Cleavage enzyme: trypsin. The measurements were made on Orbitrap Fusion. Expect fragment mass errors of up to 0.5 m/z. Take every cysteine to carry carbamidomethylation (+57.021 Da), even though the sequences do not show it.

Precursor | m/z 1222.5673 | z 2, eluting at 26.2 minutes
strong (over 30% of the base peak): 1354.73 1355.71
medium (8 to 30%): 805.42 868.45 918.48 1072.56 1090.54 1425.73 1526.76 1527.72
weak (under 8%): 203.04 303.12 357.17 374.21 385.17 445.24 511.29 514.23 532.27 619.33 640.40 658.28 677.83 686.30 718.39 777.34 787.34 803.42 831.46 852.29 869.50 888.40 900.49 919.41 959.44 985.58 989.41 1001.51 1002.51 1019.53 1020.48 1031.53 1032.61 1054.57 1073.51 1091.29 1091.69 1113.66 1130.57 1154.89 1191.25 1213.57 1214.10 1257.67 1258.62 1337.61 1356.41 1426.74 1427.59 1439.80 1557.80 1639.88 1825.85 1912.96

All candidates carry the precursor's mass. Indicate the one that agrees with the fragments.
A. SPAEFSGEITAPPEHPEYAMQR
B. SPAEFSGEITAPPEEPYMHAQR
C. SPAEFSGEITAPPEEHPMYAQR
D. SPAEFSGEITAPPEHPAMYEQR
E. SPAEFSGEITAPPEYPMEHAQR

SPAEFSGEITAPPEYPMEHAQR, labeled E.

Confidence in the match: 0.99
Peak annotations: y11 (1354.73) | y11 iso1 (1355.71) | y12 (1425.73) | y13 (1526.76) | b11-H2O (1072.56) | y7 (868.45) | b9 (918.48) | b8 (805.42) | y13 iso1 (1527.72) | b11 (1090.54) | b4 (385.17) | y10 (1257.67) | y14 (1639.88) | y4 (511.29) | y8 (1031.53) | b10-H2O (1001.51) | b10 (1019.53) | b5 (532.27) | b9-H2O (900.49) | y7 iso1 (869.50) | y20²⁺ (1130.57) | y12 iso1 (1426.74) | b11-H2O iso1 (1073.51) | y11²⁺ (677.83) | y11-NH3 (1337.61) | b6 (619.33) | b9 iso1 (919.41) | y16 (1825.85) | b5-H2O (514.23) | y10 iso1 (1258.62) | b8-H2O (787.34) | y17 (1912.96) | a8 (777.34) | y3 (374.21) | b10 iso1 (1020.48) | y2 (303.12) | p-H2O²⁺ (1213.57) | b7-H2O (658.28) | y5 (640.40) | y8 iso1 (1032.61)